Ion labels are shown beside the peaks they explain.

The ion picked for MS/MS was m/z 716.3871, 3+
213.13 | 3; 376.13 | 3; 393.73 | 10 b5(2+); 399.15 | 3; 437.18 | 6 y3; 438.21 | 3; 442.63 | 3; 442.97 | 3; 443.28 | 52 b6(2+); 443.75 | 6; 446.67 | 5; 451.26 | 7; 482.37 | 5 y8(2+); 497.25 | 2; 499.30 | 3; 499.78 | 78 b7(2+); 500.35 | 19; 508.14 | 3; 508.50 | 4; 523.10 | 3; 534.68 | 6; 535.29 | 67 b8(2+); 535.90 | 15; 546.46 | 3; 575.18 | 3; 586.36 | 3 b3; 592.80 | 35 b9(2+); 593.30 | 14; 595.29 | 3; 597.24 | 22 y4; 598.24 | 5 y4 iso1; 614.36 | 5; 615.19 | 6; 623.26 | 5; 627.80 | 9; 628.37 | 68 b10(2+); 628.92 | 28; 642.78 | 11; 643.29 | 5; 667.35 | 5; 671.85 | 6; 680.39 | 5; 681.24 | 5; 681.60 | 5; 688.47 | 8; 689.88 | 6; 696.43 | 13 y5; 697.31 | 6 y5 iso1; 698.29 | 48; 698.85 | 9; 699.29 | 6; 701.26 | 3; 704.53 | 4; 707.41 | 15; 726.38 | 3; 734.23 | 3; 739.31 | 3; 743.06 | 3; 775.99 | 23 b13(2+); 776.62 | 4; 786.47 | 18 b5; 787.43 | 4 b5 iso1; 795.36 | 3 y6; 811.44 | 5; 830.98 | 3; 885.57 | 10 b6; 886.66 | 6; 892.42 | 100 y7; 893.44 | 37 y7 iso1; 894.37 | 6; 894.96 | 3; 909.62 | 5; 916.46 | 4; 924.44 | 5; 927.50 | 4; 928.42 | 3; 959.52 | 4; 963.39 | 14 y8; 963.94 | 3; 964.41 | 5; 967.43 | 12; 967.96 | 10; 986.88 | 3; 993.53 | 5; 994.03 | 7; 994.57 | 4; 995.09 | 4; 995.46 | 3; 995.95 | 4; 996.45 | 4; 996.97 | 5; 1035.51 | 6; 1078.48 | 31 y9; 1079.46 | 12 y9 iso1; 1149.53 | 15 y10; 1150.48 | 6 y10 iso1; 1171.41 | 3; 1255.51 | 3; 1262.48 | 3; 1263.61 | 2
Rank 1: (+304.21)-APLAEVLADAPVVC(+57.02)FDR
Conf.: firm, 99%
Modified residues: a TMTpro tag on the N-terminus and carbamidomethylation on C14
Formula: C90[13C]7H156N22[15N]2O28S
Monoisotopic mass: 2146.1417 Da
Precursor mass error: -1.0 ppm
Matched intensity: 59%
Species: Streptomyces formicae
Residues whose order the peaks leave open: A1-L3, A4-E5, F15-R17

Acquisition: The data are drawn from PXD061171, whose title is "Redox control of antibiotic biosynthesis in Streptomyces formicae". Species of origin: Streptomyces formicae. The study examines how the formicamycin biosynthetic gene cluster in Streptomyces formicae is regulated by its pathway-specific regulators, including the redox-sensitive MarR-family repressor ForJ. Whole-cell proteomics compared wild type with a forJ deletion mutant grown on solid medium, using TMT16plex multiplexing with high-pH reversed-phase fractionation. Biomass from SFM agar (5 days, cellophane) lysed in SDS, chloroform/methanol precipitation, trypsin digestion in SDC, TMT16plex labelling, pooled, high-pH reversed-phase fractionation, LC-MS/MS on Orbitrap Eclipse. Sample details: material: whole-cell biomass; medium: SFM agar; time: 5 days growth. The digesting enzyme was trypsin. Fragment spectra were generated by CID and measured on Orbitrap Eclipse. Fragment masses are of low resolution, good to about 0.5 m/z.